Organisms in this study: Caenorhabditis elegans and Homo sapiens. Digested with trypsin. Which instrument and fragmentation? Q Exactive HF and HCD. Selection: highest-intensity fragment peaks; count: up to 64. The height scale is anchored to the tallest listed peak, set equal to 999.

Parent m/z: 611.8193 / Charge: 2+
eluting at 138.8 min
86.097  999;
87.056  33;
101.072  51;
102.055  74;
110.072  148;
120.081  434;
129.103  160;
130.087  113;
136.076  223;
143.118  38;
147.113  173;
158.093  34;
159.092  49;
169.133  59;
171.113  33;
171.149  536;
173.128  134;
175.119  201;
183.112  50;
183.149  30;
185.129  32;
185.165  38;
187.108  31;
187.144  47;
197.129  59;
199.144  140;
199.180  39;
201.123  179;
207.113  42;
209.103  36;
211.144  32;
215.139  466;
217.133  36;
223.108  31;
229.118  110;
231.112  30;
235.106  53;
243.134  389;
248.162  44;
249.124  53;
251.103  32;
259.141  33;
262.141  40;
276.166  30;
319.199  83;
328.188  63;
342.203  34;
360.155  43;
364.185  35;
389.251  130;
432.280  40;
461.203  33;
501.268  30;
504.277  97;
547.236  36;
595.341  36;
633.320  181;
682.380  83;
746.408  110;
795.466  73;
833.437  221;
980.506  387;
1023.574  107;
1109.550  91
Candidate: IEFSIEDLTR
Match confidence: secure, 99%
Other contenders: none found
Chemical formula: C54H87N13O19; Share of listed intensity explained: 59%; Bonds covered: 9 of 9; From protein: Probable GMP synthase [glutamine-hydrolyzing] (gmps-1, Q09580); Measured neutral mass: 1221.624 Da; Stretches of unproven order: none
Interpreted peaks: 175.119 -> y1, 276.166 -> y2, 389.251 -> y3, 504.277 -> y4, 633.320 -> y5, 746.408 -> y6, 833.437 -> y7, 980.506 -> y8, 1109.550 -> y9, 243.134 -> b2, 158.093 -> y1-NH3, 259.141 -> y2-NH3, 215.139 -> a2, 173.128 -> SI-CO internal, 183.112 -> SI-H2O internal, 201.123 -> SI internal, 207.113 -> FS-CO internal, 229.118 -> DL internal, 235.106 -> FS internal, 86.097 -> L/I immonium, 102.055 -> E immonium, 120.081 -> F immonium